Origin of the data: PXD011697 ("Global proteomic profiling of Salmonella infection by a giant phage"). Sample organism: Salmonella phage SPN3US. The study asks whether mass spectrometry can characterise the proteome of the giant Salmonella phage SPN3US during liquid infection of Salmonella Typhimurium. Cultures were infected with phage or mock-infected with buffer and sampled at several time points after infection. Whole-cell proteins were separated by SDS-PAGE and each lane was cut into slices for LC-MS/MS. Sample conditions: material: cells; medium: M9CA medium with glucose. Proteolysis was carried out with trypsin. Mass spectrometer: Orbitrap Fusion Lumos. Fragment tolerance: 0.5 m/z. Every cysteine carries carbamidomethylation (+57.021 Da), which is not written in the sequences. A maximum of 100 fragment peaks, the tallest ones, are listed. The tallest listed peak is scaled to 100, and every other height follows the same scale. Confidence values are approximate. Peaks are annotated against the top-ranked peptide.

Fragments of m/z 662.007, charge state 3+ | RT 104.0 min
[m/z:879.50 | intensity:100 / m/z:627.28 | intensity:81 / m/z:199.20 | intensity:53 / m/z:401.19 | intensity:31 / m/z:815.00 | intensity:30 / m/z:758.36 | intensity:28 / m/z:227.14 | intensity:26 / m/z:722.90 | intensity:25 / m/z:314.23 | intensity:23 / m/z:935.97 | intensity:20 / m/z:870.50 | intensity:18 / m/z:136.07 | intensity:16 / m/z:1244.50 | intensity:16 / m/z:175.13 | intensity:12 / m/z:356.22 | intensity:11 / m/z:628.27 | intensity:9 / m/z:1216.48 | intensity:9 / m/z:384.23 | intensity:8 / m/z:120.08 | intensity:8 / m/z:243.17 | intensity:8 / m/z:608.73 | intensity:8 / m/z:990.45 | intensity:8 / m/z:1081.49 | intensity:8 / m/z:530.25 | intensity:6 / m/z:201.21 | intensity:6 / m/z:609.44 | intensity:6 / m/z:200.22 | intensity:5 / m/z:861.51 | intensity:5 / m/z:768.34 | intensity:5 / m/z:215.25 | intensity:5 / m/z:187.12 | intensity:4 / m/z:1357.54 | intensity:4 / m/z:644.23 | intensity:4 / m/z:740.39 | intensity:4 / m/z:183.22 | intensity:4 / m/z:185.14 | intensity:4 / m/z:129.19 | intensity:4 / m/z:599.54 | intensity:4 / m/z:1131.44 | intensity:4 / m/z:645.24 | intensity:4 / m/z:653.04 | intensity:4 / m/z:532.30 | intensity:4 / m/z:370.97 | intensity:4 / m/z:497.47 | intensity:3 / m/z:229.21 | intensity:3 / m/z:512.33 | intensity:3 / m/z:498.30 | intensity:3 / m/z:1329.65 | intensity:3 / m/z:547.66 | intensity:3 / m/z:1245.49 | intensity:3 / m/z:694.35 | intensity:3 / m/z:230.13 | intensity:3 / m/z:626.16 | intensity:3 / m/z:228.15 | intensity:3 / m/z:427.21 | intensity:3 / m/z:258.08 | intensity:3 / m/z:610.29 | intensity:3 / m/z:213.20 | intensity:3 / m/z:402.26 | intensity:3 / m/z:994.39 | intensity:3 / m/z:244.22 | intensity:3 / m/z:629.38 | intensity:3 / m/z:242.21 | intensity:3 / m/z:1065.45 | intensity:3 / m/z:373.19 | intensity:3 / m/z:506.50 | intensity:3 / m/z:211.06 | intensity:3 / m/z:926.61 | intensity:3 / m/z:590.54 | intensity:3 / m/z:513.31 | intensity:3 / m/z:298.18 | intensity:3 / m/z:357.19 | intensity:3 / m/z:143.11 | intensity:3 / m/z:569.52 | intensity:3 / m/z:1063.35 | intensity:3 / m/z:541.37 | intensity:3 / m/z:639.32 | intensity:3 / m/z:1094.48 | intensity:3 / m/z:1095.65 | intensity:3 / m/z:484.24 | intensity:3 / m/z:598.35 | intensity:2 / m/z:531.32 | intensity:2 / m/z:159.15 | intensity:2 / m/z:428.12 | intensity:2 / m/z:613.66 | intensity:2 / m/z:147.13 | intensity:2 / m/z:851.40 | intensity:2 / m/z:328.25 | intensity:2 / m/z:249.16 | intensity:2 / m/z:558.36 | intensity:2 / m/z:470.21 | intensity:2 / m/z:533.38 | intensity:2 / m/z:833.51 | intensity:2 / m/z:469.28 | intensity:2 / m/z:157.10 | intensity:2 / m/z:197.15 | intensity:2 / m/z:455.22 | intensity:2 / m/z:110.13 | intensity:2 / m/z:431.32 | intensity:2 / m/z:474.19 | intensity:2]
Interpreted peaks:
ion	m/z
y1	175.13
y3	401.19
y4	530.25
y5	627.28
y5^2	314.23
y6	740.39
y8	990.45
y11^2	694.35
y12^2	722.90
y13^2	758.36
y14^2	815.00
y15^2	879.50
y16^2	935.97
b2	227.14
b3	356.22
b4	469.28
b10	1081.49
b11	1244.50
y1-H2O	157.10
y3-NH3	384.23
y15-H2O^2	870.50
a2	199.20
a3	328.25
immonium F	120.08
immonium Y	136.07
b3 M+1	357.19
y3 M+1	402.26
y4 M+1	531.32
y5 M+1	628.27
b11 M+1	1245.49
Match: IIELAGFLDSYIPEPER + a sodium ion in place of a proton (+21.982 Da) (site open)
Confidence in the match: very likely